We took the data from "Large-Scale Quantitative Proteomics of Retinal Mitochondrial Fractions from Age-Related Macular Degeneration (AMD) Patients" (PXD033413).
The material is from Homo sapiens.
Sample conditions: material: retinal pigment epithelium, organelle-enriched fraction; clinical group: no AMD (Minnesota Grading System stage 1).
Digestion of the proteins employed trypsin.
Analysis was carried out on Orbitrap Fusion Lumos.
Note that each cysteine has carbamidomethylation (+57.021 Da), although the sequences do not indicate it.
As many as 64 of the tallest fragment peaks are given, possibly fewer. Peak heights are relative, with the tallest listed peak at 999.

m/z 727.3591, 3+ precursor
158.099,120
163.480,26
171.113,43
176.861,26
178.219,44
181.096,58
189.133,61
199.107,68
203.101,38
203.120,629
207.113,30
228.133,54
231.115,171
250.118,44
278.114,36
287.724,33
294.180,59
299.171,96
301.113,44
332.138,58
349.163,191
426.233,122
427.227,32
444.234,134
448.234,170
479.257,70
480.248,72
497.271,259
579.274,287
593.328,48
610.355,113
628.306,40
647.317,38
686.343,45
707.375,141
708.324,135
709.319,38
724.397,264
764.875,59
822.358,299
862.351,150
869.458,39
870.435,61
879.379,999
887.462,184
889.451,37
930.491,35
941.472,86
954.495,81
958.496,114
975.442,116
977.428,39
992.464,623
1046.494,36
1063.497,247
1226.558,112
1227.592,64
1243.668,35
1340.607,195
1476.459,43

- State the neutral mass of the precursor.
  In daltons, 2179.055, from (m/z − 1.00728) × 3.

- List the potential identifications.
  MVPTINAINYALGNEMVCR(+14.02) 90%

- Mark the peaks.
  171.113: LG internal | 181.096: PT-H2O internal | 189.133: y1 | 199.107: PT internal | 203.120: a2 | 228.133: IN internal | 231.115: b2 | 250.118: NY-CO internal | 278.114: NY internal | 299.171: INA internal | 301.113: GNE internal | 332.138: y2-NH3 | 349.163: y2 | 426.233: PTIN internal | 448.234: y3 | 497.271: PTINA internal | 579.274: y4 | 610.355: PTINAI internal | 708.324: y5 | 822.358: y6 | 862.351: y7-NH3 | 879.379: y7 | 954.495: b9 | 975.442: y8-NH3 | 992.464: y8 | 1063.497: y9 | 1226.558: y10 | 1340.607: y11

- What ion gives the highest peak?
  m/z 879.379 corresponds to y7, i.e. the last 7 residues (GNEMVCR), charge 1+.

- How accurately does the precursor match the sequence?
  Calc. m/z 727.3602, error -1.5 ppm.